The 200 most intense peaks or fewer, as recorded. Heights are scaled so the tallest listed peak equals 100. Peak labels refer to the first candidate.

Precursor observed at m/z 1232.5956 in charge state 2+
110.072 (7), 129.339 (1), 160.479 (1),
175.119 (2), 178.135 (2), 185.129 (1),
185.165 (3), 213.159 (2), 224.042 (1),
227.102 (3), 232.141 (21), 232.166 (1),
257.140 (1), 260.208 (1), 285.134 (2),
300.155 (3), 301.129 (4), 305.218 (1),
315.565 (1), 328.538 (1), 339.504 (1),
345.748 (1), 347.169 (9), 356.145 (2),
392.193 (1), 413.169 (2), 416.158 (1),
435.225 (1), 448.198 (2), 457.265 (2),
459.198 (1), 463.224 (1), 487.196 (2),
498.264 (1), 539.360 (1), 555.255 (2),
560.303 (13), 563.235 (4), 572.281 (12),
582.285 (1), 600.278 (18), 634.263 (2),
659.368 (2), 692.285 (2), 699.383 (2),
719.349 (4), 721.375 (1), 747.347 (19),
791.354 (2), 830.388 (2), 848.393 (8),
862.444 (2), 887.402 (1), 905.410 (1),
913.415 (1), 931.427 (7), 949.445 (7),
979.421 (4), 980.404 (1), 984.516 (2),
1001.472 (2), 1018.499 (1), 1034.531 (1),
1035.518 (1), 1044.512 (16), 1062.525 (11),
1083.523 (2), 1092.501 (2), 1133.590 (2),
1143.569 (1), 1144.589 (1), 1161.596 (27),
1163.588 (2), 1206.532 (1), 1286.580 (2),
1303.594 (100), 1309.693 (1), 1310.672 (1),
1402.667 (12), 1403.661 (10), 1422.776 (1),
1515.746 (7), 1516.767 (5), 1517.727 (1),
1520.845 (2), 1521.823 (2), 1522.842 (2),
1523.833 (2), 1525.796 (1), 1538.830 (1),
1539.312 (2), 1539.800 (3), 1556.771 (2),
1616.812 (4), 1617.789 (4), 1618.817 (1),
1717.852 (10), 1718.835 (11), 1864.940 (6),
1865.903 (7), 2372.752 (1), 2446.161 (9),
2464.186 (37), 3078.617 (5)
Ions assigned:
110.07 imm H
175.12 y1
185.13 b2
185.17 int LV-CO
213.16 int LV
232.14 y2
257.14 int HF-CO
285.13 int HF
300.16 b3
301.13 int YH
347.17 y3
416.16 int DYH
435.23 a4
448.20 int YHF
463.22 b4
487.20 int ADYH
563.24 y5
572.28 a5
600.28 b5
692.29 y6
719.35 a6
747.35 b6
791.35 y7
830.39 b7-H2O
848.39 b7
931.43 b8-H2O
949.45 b8
979.42 y9
1034.53 a9
1044.51 b9-H2O
1062.53 b9
1092.50 y10
1161.60 b10
1206.53 y11
1286.58 y12-NH3
1303.59 y12
1402.67 y13
1403.66 y13 13C
1515.75 y14
1616.81 y15
1717.85 y16
2464.19 prec
ID: IADYHFTTLVPNLGMVETDDGR
Match confidence: 0.99
Other contenders: none
Modifications: none
Calculated mass: 2463.1740 Da
Precursor mass error: +1.1 ppm
Share of listed intensity explained: 75%
Organism: Bacillus subtilis
Residues the ladder does not order: I1-A2, G14-M15, T18-D19

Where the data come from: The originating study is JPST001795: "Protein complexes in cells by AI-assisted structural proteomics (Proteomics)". Derived from Bacillus subtilis subsp. subtilis str. 168. In-cell crosslinking mass spectrometry (DSSO crosslinker) and co-fractionation mass spectrometry were combined to identify protein–protein interactions in Bacillus subtilis 168. The interactions were then modelled with AlphaFold-Multimer. A whole-cell label-free proteome of untreated cells was used to estimate protein abundance. Sample details: strain: 168. Proteins were subjected to digestion with trypsin. Spectrometer: Q Exactive.